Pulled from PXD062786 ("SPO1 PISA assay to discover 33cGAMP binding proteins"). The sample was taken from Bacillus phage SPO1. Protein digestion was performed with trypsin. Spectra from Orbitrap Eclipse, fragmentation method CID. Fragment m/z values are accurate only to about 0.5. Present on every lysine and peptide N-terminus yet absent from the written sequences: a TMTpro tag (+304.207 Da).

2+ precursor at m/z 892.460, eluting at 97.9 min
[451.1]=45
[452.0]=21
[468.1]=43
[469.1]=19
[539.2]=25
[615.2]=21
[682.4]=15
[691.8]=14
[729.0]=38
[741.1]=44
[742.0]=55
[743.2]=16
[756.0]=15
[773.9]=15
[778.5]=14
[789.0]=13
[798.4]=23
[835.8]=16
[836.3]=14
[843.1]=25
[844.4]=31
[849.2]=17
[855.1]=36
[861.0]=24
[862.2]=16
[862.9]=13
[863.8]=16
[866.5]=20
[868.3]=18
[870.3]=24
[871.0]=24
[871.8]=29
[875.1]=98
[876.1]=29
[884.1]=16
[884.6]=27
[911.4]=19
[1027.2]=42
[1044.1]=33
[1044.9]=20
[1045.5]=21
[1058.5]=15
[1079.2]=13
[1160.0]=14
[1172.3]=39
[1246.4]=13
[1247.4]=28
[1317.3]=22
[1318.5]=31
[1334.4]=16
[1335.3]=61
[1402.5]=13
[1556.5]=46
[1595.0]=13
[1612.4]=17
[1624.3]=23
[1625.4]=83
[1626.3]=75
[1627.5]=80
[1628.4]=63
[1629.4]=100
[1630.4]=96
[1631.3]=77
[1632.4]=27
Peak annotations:
| m/z | ion |
|---|---|
| 451.1 | y1 |
| 468.1 | b1 |
| 539.2 | b2 |
| 741.1 | b4 |
| 870.3 | b5 |
Assignment: YASDEWNYK - 90%
PTMs: only the fixed ones
Elemental formula: C70[13C]14H120N14[15N]4O24
Calculated monoisotopic mass: 1782.9074 Da
Explained intensity: 9%
Measured neutral mass: 1782.905 Da
Residues the ladder does not order: S3-D4, W6-Y8